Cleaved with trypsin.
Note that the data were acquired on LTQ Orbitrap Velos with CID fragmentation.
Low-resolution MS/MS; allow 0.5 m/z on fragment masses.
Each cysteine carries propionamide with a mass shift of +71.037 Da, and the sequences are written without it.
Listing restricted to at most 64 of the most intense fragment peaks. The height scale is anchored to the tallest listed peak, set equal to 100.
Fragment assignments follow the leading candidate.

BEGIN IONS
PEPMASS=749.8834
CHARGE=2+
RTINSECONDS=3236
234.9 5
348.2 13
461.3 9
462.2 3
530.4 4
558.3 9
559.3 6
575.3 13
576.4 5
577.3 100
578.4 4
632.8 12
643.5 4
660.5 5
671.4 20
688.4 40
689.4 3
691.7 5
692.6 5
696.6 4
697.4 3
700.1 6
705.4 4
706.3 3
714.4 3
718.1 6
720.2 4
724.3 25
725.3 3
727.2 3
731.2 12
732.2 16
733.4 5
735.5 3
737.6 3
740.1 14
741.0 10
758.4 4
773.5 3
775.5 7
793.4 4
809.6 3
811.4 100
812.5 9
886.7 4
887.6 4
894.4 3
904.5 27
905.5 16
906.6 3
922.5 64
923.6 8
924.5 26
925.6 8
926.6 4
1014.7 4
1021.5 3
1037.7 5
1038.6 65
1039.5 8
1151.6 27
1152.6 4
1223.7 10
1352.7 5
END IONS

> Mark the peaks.
m/z 577.3: y5
m/z 724.3: y6 +M[Oxidation]
m/z 811.4: y7 +S
m/z 924.5: y8 +I
m/z 1038.6: y9 +N
m/z 1151.6: y10 +I
m/z 632.8: y11²⁺ +I
m/z 714.4: y12²⁺ +Y
m/z 348.2: b3 +AYI
m/z 461.3: b4 +I
m/z 575.3: b5 +N
m/z 688.4: b6 +I
m/z 775.5: b7 +S
m/z 922.5: b8 +M[Oxidation]
m/z 1223.7: b11 +PGF
m/z 1352.7: b12 +E
m/z 793.4: y7-H2O
m/z 1021.5: y9-NH3
m/z 558.3: b5-NH3
m/z 671.4: b6-NH3
m/z 758.4: b7-NH3
m/z 904.5: b8-H2O
m/z 660.5: a6
m/z 578.4: y5 iso1
m/z 689.4: b6 iso1
m/z 725.3: y6 iso1
m/z 812.5: y7 iso1
m/z 923.6: b8 iso1
m/z 925.6: y8 iso1
m/z 1039.5: y9 iso1
m/z 1152.6: y10 iso1

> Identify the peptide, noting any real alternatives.
AYIINISM[Oxidation]PGFEK
ID confidence: high

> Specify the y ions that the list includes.
y5, y6, y7, y8, y9, y10, y11 and y12.